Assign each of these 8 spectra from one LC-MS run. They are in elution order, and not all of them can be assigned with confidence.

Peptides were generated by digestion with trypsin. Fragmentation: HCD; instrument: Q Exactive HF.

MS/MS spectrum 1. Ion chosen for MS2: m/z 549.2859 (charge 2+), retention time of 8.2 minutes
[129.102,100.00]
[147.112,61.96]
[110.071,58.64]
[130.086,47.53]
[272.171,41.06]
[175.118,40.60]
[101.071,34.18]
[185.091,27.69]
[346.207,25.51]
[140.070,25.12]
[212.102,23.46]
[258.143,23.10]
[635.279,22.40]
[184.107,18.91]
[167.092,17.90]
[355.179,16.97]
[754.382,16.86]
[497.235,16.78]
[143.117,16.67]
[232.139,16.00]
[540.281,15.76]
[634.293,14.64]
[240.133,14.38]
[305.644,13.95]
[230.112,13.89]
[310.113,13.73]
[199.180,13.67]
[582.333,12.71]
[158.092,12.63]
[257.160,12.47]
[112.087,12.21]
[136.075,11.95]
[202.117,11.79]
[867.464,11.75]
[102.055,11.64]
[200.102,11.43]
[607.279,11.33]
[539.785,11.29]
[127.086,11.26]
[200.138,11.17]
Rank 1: QTLGDHVAQK isolated at M+1
How sure: fairly high
PTMs: none
Monoisotopic mass: 1095.5673 Da
Observed mass: 1096.557 Da (M+1 peak)
Residues the ladder does not order: Q1-T2, G4-D5, H6-V7, A8-Q9
Peaks accounted for:
* 129.102 = y(1)-H2O
* 147.112 = y(1)
* 110.071 = immonium H
* 130.086 = y(1)-NH3
* 101.071 = a(1)
* 346.207 = y(3)
* 212.102 = b(2)-H2O
* 258.143 = y(2)-NH3
* 635.279 = b(6)-NH3
* 754.382 = y(7)
* 497.235 = b(5)-H2O
* 540.281 = precursor-NH3++
* 634.293 = b(6)-H2O
* 230.112 = b(2)
* 310.113 = internal GDH
* 582.333 = y(5)
* 257.160 = y(2)-H2O
* 202.117 = a(2)
* 867.464 = y(8)
* 200.102 = internal AQ
* 539.785 = precursor-H2O++

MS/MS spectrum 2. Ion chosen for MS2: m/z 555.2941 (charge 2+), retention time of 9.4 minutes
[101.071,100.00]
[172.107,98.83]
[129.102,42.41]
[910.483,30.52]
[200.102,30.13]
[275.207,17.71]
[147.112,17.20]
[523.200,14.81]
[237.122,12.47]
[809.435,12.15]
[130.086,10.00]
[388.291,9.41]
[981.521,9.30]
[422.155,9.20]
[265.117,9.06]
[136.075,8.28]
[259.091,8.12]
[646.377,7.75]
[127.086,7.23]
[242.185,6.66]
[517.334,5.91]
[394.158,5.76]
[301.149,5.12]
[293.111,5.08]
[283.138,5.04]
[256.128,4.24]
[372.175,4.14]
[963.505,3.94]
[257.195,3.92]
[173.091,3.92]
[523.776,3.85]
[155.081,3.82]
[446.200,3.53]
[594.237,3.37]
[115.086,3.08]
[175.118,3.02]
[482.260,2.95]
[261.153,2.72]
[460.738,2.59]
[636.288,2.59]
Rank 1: (+57.02)-AATYEEIKK
How sure: fairly high
PTMs: carbamidomethylation on the N-terminus
Monoisotopic mass: 1108.5764 Da
Observed mass: 1108.574 Da
Residues the ladder does not order: none
Peaks accounted for:
* 101.071 = a(1)
* 172.107 = a(2)
* 129.102 = y(1)-H2O
* 910.483 = y(7)
* 200.102 = b(2)
* 275.207 = y(2)
* 147.112 = y(1)
* 523.200 = internal TYEE
* 237.122 = internal TY-CO
* 809.435 = y(6)
* 130.086 = y(1)-NH3
* 388.291 = y(3)
* 981.521 = y(8)
* 422.155 = internal YEE
* 265.117 = internal TY
* 136.075 = immonium Y
* 259.091 = internal EE
* 646.377 = y(5)
* 242.185 = internal IK
* 517.334 = y(4)
* 394.158 = internal TYE
* 301.149 = b(3)
* 293.111 = internal YE
* 283.138 = b(3)-H2O
* 372.175 = internal EEI
* 963.505 = y(8)-H2O
* 257.195 = y(2)-H2O
* 173.091 = internal AT
* 155.081 = internal AT-H2O
* 446.200 = b(4)-H2O
* 482.260 = y(8)-H2O++

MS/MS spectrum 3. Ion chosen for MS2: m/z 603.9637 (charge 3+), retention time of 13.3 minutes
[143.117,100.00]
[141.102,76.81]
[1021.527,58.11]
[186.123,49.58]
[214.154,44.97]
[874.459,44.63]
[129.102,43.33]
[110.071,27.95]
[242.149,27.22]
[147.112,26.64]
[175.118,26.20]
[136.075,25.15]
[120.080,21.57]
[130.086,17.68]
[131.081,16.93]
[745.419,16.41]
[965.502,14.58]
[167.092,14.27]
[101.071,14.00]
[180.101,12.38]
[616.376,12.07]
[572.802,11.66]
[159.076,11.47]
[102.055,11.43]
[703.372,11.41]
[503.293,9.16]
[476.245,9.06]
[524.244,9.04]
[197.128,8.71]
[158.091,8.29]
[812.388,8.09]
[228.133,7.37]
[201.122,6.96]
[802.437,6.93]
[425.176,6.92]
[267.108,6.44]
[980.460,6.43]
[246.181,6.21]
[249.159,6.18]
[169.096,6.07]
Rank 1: SAEHVLTM(+15.99)LNEH(+57.02)EVK
How sure: very low
Observed mass: 1808.869 Da
Peaks accounted for:
* 129.102 = y(1)-H2O
* 110.071 = immonium H
* 147.112 = y(1)
* 130.086 = y(1)-NH3
* 131.081 = a(2)
* 159.076 = b(2)
* 102.055 = immonium E
* 524.244 = b(5)
* 812.388 = y(6)
* 425.176 = b(4)
* 246.181 = y(2)

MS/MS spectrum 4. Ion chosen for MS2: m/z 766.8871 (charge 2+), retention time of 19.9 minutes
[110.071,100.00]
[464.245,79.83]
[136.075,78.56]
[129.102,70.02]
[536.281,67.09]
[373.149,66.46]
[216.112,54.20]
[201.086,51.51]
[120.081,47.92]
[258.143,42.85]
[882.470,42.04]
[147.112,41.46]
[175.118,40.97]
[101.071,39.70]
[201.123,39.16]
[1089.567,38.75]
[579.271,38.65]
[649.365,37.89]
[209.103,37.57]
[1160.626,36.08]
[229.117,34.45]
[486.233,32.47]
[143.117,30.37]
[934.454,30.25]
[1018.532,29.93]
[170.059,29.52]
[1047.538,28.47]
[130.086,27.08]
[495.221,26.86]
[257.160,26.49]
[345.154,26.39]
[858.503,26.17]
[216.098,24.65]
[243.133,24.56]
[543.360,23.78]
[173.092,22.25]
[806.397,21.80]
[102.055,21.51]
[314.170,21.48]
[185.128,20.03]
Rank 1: EALEAC(+57.02)TVDLAALR isolated at M+1
How sure: fairly high
PTMs: carbamidomethylation on C6
Monoisotopic mass: 1530.7712 Da
Observed mass: 1531.760 Da (M+1 peak)
Residues the ladder does not order: E1-A2, T7-D9, L10-L13
Peaks accounted for:
* 536.281 = y(10)-H2O++
* 201.086 = b(2)
* 175.118 = y(1)
* 1089.567 = y(10)
* 1018.532 = y(9)
* 858.503 = y(8)
* 543.360 = y(5)
* 173.092 = a(2)
* 102.055 = a(1)
* 314.170 = b(3)

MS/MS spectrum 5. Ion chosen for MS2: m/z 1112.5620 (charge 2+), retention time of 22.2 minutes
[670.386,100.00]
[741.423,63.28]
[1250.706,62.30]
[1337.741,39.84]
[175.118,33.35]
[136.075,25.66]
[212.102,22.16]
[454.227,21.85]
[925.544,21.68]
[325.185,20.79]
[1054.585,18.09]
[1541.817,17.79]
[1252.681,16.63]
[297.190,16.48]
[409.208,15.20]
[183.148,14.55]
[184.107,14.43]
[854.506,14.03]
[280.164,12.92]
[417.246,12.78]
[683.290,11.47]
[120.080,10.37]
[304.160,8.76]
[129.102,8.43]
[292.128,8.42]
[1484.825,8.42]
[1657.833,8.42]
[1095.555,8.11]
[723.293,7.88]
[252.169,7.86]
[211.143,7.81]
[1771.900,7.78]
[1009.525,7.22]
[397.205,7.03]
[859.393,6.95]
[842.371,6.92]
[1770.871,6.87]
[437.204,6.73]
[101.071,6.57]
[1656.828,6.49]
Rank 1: (+57.02)-GPIENDGFSPVEAIAPGVIER
How sure: low
Observed mass: 2223.109 Da
Peaks accounted for:
* 670.386 = y(6)
* 741.423 = y(7)
* 1250.706 = y(12)
* 1337.741 = y(13)
* 175.118 = y(1)
* 212.102 = b(2)
* 454.227 = b(4)
* 925.544 = y(9)
* 325.185 = b(3)
* 1054.585 = y(10)
* 1541.817 = y(15)
* 297.190 = a(3)
* 183.148 = internal PI-CO
* 184.107 = a(2)
* 854.506 = y(8)
* 417.246 = y(3)
* 683.290 = b(6)
* 120.080 = immonium F
* 304.160 = y(2)
* 292.128 = internal GFS
* 723.293 = b(7)-NH3
* 211.143 = internal PI
* 397.205 = internal PVEA

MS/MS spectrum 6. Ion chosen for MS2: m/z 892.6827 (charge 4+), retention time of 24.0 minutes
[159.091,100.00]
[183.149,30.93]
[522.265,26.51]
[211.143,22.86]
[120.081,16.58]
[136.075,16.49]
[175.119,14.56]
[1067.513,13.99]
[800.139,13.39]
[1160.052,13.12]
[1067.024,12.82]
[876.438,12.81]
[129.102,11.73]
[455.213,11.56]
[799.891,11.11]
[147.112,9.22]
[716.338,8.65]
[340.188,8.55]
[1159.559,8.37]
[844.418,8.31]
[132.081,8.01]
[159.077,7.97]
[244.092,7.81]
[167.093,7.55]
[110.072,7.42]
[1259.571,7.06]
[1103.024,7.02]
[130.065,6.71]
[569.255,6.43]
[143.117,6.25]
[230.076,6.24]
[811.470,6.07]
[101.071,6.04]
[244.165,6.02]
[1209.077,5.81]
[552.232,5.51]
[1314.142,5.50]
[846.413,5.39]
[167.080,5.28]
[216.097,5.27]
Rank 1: GEWPLEDNPLVNAPHVQAELVNDWQH(+57.02)PYSR
How sure: low
Observed mass: 3566.702 Da
Peaks accounted for:
* 159.091 = immonium W
* 183.149 = internal PL-CO
* 522.265 = y(4)
* 211.143 = internal PL
* 136.075 = immonium Y
* 175.119 = y(1)
* 1160.052 = y(19)++ M+1
* 1067.024 = y(17)++
* 876.438 = y(22)+++
* 455.213 = internal PLED
* 716.338 = y(5)
* 340.188 = internal PLE
* 1159.559 = y(19)++
* 844.418 = y(6)
* 159.077 = a(2)
* 110.072 = immonium H
* 1259.571 = y(9)
* 569.255 = internal PLEDN
* 230.076 = internal DN
* 101.071 = immonium Q
* 1209.077 = y(20)++
* 1314.142 = y(22)++

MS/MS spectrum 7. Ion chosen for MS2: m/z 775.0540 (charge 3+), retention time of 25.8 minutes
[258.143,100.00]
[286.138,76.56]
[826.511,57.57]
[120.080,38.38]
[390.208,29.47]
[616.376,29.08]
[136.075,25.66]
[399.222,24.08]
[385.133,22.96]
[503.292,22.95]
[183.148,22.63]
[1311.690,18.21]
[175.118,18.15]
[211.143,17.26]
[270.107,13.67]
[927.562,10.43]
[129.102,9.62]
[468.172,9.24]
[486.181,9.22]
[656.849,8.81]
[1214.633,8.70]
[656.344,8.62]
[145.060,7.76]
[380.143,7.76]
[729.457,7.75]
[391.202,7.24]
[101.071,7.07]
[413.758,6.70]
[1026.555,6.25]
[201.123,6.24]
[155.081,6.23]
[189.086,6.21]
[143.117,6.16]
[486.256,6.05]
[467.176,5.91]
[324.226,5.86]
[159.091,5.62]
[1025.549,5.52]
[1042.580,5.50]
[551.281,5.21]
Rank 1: (+57.02)-DLLSTYDFPGDDTPIIIGSAR
How sure: medium
Observed mass: 2322.140 Da
Peaks accounted for:
* 258.143 = a(2)
* 286.138 = b(2)
* 826.511 = y(8)
* 120.080 = immonium F
* 390.208 = y(4)
* 616.376 = y(6)
* 136.075 = immonium Y
* 399.222 = b(3)
* 385.133 = internal PGDD
* 503.292 = y(5)
* 183.148 = internal PI-CO
* 1311.690 = y(13)
* 175.118 = y(1)
* 211.143 = internal PI
* 270.107 = internal PGD
* 927.562 = y(9)
* 486.181 = internal PGDDT
* 656.849 = y(13)++ M+1
* 1214.633 = y(12)
* 656.344 = y(13)++
* 145.060 = a(1)
* 380.143 = internal TYD
* 729.457 = y(7)
* 413.758 = y(8)++
* 1026.555 = y(10)-NH3 M+1
* 201.123 = internal LS
* 155.081 = internal PG
* 189.086 = internal ST
* 486.256 = b(4)
* 467.176 = internal STYD
* 324.226 = internal PII
* 1025.549 = y(10)-NH3
* 1042.580 = y(10)

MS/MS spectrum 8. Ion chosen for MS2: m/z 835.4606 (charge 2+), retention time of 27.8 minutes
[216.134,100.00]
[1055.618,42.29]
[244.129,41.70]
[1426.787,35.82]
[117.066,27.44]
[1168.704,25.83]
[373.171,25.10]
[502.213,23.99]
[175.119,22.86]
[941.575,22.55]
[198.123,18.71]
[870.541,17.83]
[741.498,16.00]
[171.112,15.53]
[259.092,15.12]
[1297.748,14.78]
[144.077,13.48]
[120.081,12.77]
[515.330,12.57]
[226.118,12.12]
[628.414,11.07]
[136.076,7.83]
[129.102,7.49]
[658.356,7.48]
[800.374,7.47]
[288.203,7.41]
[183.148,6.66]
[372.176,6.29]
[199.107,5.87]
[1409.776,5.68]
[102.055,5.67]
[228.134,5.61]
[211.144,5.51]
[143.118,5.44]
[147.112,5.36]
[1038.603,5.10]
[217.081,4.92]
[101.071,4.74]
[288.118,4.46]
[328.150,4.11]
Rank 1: (+57.02)-SVEELNAELLNLLR
How sure: medium
Observed mass: 1668.907 Da
Peaks accounted for:
* 216.134 = a(2)
* 1055.618 = y(9)
* 244.129 = b(2)
* 1426.787 = y(12)
* 117.066 = a(1)
* 1168.704 = y(10)
* 373.171 = b(3)
* 502.213 = b(4)
* 175.119 = y(1)
* 941.575 = y(8)
* 870.541 = y(7)
* 741.498 = y(6)
* 259.092 = internal EE
* 1297.748 = y(11)
* 515.330 = y(4)
* 226.118 = b(2)-H2O
* 628.414 = y(5)
* 800.374 = b(7)
* 288.203 = y(2)
* 372.176 = internal EEL
* 102.055 = immonium E
* 228.134 = internal LN